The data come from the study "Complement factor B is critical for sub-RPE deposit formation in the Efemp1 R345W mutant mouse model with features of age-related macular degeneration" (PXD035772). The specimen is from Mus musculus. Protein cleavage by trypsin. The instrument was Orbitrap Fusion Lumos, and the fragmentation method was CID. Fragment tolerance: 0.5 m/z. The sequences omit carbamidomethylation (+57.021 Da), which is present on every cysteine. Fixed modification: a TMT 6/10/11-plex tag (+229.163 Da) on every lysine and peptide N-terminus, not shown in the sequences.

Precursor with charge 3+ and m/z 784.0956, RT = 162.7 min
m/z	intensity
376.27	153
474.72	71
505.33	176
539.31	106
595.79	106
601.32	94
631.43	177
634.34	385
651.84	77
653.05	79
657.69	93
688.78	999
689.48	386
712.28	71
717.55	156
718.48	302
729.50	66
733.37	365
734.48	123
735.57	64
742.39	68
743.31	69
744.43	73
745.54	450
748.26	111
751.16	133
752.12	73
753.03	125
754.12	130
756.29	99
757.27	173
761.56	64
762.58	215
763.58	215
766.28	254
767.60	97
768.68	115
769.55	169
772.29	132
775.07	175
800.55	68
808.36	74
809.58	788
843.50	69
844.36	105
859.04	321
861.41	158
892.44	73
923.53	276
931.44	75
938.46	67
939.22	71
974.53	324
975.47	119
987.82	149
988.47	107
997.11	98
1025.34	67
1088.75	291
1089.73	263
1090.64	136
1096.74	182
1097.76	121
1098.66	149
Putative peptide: ANRFTEELADLQVEEK (prob. 99%)
Calculated mass: 2349.2582 Da | Precursor error: +2.9 ppm | Explained intensity: 54% | Bonds covered: 12 of 15 | Protein match: Obscurin (Obscn, A2AAJ9) | Residues: 3347-3362 | Species: Mus musculus | Observed mass: 2349.265 Da
Fragment matches: 376.27: y1 +K | 505.33: y2 +E | 634.34: y3 +E | 733.37: y4 +V | 861.41: y5 +Q | 974.53: y6 +L | 766.28: y11++ | 718.48: b4 | 474.72: b6++ +TE | 539.31: b7++ +E | 595.79: b8++ +L | 631.43: b9++ +A | 688.78: b10++ +D | 745.54: b11++ +L | 809.58: b12++ +Q | 859.04: b13++ +V | 923.53: b14++ +E | 988.47: b15++ +E | 843.50: y5-H2O | 931.44: b6-NH3 | 800.55: b12-H2O++ | 734.48: y4 iso1 | 975.47: y6 iso1